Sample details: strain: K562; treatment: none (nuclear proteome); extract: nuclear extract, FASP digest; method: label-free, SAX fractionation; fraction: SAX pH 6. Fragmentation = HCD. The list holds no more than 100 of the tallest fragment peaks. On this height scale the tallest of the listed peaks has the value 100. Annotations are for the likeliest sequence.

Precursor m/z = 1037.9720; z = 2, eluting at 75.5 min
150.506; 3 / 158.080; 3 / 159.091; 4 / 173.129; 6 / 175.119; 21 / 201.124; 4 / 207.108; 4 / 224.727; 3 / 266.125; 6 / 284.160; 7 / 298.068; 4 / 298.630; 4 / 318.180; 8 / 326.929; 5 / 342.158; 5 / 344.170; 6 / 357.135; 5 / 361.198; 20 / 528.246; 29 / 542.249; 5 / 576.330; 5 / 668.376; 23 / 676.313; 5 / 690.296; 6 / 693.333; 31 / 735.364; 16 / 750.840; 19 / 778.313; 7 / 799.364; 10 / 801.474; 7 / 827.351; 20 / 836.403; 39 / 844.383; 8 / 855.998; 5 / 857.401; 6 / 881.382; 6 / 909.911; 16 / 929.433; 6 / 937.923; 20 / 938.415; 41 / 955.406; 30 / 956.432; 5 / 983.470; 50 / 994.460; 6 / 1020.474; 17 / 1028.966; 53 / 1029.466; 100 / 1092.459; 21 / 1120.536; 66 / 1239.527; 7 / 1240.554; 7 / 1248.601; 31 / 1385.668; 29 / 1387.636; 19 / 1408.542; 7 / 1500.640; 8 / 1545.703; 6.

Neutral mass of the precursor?
By the relation M = (m/z − 1.00728) × 2, M is 2073.929 Da.

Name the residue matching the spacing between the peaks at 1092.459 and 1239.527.
Taking the difference yields 147.068, in agreement with phenylalanine (F), residue mass 147.068.

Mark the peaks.
y1 +R = 175.119; y2 +W = 361.198; y5 +C[Carbamidomethyl]TI = 735.364; y6 +T = 836.403; y7 +F = 983.470; y8 +H = 1120.536; y9 +Q = 1248.601; y10 +H = 1385.668; y10++ = 693.333; y11++ +D = 750.840; y15++ = 937.923; y16++ +L = 994.460; b2 +SL = 201.124; b7 = 690.296; b8 +H = 827.351; b9 +Q = 955.406; b10 +H = 1092.459; b11 +F = 1239.527; b13 +TC[Carbamidomethyl] = 1500.640; y2-NH3 = 344.170; a2 = 173.129; prec-H2O++ = 1028.966; prec-NH3++ = 1029.466; int(HQ) = 266.125; immonium W = 159.091

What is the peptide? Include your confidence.
1. SLGTSEDHQHFTC[Carbamidomethyl]TIWR (0.99)

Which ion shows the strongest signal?
mz=1029.466; ion=prec-NH3++; description=the whole peptide after loss of ammonia

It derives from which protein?
Myeloid-derived growth factor (MYDGF, Q969H8), residues 80 to 96.